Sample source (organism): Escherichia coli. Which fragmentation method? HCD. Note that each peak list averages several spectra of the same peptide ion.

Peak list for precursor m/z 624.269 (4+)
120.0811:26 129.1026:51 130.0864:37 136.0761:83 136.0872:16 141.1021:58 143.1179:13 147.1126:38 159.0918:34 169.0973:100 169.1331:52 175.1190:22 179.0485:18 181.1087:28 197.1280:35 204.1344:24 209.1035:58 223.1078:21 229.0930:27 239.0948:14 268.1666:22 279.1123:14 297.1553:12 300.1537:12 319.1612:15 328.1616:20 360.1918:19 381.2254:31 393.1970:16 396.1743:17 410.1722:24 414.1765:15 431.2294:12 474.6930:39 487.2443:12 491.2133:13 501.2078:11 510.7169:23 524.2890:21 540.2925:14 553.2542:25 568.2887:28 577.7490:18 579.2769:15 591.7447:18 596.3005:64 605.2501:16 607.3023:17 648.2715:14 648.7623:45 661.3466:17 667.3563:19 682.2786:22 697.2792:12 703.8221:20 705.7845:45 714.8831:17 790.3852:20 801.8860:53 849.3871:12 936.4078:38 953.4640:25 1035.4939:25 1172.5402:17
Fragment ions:
mz,ion
120.0811,imm(F)
129.1026,y1-H2O
130.0864,y1-NH3
136.0761,imm(Y)
147.1126,y1
181.1087,a2
209.1035,b2
360.1918,y3-NH3
410.1722,b7(2+)
414.1765,internal-EHF
474.6930,b8(2+)
501.2078,b9-H2O(2+)
524.2890,y4
591.7447,b10(2+)
648.2715,y10-NH3(2+)
648.7623,b11(2+)
661.3466,y5
682.2786,b6
697.2792,b12-NH3(2+)
705.7845,b12(2+)
790.3852,y6
953.4640,y7
Suggested sequence: HATENEHEAYNNMYEHFMVK - confident, 99%
Theoretical neutral mass: 2493.0478 Da; Share of listed intensity explained: 39%; Bonds covered: 12 of 19; Order not shown by the fragments: H1-A2, T3-E6, A9-Y10, F17-V19